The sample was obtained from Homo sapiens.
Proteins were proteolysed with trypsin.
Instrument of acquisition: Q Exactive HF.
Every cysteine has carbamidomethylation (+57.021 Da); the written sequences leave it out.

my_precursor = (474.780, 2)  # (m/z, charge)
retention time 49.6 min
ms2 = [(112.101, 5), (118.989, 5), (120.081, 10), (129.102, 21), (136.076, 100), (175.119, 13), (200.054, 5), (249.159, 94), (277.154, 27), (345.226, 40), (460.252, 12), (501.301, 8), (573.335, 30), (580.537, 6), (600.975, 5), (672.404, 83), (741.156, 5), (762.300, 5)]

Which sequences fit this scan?
YIVIDGLR (99%)

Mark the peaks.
{"136.076": "Imm-Y", "175.119": "y1", "249.159": "a2", "277.154": "b2", "345.226": "y3", "460.252": "y4", "573.335": "y5", "672.404": "y6"}

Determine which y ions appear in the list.
y1, y3, y4, y5 and y6.